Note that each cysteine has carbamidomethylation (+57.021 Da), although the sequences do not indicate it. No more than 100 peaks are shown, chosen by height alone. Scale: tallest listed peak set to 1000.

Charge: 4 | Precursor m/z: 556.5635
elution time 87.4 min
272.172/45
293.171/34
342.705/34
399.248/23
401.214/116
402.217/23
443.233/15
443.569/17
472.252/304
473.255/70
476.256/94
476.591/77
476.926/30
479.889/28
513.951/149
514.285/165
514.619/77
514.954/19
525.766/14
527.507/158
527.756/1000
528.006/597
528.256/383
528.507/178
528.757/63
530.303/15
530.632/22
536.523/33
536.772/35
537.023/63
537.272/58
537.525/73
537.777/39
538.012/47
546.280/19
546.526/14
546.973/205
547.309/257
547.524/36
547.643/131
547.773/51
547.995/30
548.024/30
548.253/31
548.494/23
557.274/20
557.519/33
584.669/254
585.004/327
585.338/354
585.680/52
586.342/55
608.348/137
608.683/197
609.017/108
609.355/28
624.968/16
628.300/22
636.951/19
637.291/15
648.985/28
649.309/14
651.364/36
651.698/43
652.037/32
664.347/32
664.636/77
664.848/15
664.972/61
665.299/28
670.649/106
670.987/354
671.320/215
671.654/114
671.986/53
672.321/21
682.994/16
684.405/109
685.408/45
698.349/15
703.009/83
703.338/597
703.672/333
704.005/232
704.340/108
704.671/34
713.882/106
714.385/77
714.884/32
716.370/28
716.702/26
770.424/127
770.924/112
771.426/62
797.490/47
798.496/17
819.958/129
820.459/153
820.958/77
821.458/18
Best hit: HPSLPASRPQQQVLVLAEPR
Estimated probability: 90%
PTMs: none
Molecular formula: C98H163N31O28
Calculated monoisotopic mass: 2222.2284 Da
Bond coverage: 7 of 19
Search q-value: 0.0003
Source protein: Rho guanine nucleotide exchange factor 4 (Arhgef4, Q7TNR9)
Precursor neutral mass: 2222.225 Da
Residues the ladder does not order: H1-Q12, P19-R20
What each peak is:
272.172,y2
293.171,y5++
342.705,y6++
399.248,y7++
401.214,y3
402.217,y3 isotope
443.233,b12+++
443.569,b12+++ isotope
472.252,y4
473.255,y4 isotope
476.256,b13+++
476.591,b13+++ isotope
476.926,b13+++ 2nd isotope
513.951,b14+++
514.285,b14+++ isotope
514.619,b14+++ 2nd isotope
514.954,b14+++ 3rd isotope
546.973,b15+++
547.309,b15+++ isotope
547.643,b15+++ 2nd isotope
584.669,b16+++
585.004,b16+++ isotope
585.338,b16+++ 2nd isotope
608.348,b17+++
608.683,b17+++ isotope
609.017,b17+++ 2nd isotope
609.355,b17+++ 3rd isotope
651.364,b18+++
651.698,b18+++ isotope
652.037,b18+++ 2nd isotope
664.347,b12++
664.848,b12++ isotope
684.405,y6
685.408,y6 isotope
713.882,b13++
714.385,b13++ isotope
714.884,b13++ 2nd isotope
770.424,b14++
770.924,b14++ isotope
771.426,b14++ 2nd isotope
797.490,y7
798.496,y7 isotope
819.958,b15++
820.459,b15++ isotope
820.958,b15++ 2nd isotope
821.458,b15++ 3rd isotope

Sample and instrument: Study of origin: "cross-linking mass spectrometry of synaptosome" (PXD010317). The sample is from Mus musculus. Sample details: run type: fraction series; strain: C57BL/6; material: hippocampus; extract: synaptosome fraction; treatment: DSSO cross-linking; fraction: SCX fraction 19. Enzyme: trypsin. Mass spectrometer: LTQ Orbitrap Elite. Fragmentation method: CID.